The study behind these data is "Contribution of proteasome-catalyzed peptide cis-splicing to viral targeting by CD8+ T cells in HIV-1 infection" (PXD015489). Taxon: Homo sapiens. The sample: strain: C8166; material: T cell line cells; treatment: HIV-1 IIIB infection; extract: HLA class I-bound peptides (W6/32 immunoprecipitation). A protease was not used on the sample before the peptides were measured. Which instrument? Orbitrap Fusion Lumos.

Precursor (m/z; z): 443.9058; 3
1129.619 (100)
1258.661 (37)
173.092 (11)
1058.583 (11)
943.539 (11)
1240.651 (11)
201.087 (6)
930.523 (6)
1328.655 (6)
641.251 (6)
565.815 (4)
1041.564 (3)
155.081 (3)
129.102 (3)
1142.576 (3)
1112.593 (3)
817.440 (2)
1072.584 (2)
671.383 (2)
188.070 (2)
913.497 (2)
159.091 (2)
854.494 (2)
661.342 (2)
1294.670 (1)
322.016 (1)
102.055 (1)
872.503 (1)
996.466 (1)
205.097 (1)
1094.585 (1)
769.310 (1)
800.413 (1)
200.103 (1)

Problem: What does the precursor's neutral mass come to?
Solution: 1328.696 Da, the result of (m/z minus 1.00728) times 3.

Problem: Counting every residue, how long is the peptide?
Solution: Length: 11 residues.

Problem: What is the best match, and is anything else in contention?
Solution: AEAQLRTQRAW
Conf.: firm

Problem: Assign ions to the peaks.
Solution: y1 at 205.097; y5 at 661.342; y6 at 817.440; y7 at 930.523; y8 at 1058.583; y9 at 1129.619; y10 at 1258.661; b2 at 201.087; y6-NH3 at 800.413; y7-NH3 at 913.497; y8-NH3 at 1041.564; y9-NH3 at 1112.593; y10-H2O at 1240.651; a2 at 173.092; internal-AQ at 200.103; imm. E at 102.055; imm. W at 159.091

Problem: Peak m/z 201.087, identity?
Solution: Ion: b2. m/z: 201.087. Corresponds to the first 2 residues (AE), charge 1+.

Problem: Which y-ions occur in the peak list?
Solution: y1, y5, y6, y7, y8, y9 and y10.

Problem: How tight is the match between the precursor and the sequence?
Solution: The calculated m/z is 443.9056, so the error is +0.5 ppm.